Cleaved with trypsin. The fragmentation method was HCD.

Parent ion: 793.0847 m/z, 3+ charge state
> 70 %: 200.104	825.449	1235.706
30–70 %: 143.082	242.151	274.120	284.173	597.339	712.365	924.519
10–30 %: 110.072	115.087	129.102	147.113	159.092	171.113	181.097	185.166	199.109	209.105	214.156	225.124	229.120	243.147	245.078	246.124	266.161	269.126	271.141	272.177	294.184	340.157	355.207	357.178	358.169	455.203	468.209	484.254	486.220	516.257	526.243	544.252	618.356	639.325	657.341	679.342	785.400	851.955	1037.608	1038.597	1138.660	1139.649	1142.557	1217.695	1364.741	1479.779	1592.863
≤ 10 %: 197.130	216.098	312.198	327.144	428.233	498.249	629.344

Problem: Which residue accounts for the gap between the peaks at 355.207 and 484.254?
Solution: Gap 129.047: glutamate (E), residue mass 129.043.

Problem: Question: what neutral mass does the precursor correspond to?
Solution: The m/z less the proton mass (1.00728), all multiplied by 3, is 2376.232 Da.

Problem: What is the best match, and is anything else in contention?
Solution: AAGASWIQLDEPTLVLDLEAHK
Estimated confidence: 0.99

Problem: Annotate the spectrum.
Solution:
825.449 y7
200.104 b3
1235.706 y11
924.519 y8
712.365 y6
242.151 int. IQ
274.120 int. SW
143.082 b2
284.173 y2
597.339 y5
1479.779 y13
115.087 a2
243.147 a4
618.356 y11^2
159.092 imm(W)
526.243 b6-H2O
1037.608 y9
358.169 b5
355.207 y3
110.072 imm(H)
484.254 y4
271.141 b4
544.252 b6
199.109 int. PT
245.078 int. DE
214.156 int. IQ-CO
1592.863 y14
639.325 b7-H2O
1142.557 b11
1138.660 y10
516.257 a6
181.097 int. PT-H2O
171.113 int. PT-CO
785.400 b8
851.955 y15-H2O^2
266.161 y2-H2O
486.220 int. QLDE
657.341 b7
1364.741 y12
209.105 int. AH
229.120 int. LD
246.124 int. SW-CO
357.178 int. QLD
147.113 y1
129.102 y1-H2O
1217.695 y11-H2O
216.098 int. GAS
629.344 a7
428.233 int. WIQ

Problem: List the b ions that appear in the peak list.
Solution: b2, b3, b4, b5, b6, b7, b8 and b11.

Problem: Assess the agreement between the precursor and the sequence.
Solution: Calculation gives m/z 793.0848, hence an error of -0.1 ppm.